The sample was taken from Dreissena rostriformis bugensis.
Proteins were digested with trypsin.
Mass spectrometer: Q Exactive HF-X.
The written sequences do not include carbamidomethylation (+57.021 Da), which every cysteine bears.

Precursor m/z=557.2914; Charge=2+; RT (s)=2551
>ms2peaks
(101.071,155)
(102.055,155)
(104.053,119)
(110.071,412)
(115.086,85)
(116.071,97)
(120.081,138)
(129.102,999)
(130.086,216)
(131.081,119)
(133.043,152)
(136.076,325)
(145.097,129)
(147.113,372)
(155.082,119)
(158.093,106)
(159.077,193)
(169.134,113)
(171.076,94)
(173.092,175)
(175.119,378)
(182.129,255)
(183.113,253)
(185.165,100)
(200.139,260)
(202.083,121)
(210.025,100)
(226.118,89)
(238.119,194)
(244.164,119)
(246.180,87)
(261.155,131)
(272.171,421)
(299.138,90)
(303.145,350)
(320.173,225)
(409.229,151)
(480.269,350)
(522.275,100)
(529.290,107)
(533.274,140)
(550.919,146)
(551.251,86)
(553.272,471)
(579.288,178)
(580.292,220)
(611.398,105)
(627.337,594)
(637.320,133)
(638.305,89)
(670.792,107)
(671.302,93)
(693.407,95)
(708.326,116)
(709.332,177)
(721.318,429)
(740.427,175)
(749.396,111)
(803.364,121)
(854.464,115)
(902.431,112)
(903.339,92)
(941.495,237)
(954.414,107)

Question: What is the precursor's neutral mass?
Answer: Multiplying (m/z − 1.00728) by 2 gives a neutral mass of 1112.568 Da.

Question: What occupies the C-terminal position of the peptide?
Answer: Arginine, i.e. R.

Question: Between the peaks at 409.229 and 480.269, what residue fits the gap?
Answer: The two peaks differ by 71.040; this matches alanine (A), residue mass 71.037.

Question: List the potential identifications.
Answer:
1. ATSNLFAHPR (confidence 0.99)

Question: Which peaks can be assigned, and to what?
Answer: 110.071 imm H, 120.081 imm F, 145.097 a2, 155.082 b2-H2O, 158.093 y1-NH3, 173.092 b2, 175.119 y1, 272.171 y2, 409.229 y3, 480.269 y4, 627.337 y5, 740.427 y6, 854.464 y7, 941.495 y8

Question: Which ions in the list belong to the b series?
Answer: b2.

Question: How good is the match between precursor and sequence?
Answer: The calculated m/z equals 557.2936; accordingly, the error equals -4.0 ppm.

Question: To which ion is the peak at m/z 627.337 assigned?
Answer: The m/z 627.337 peak is y5, meaning the last 5 residues (FAHPR), charge 1+.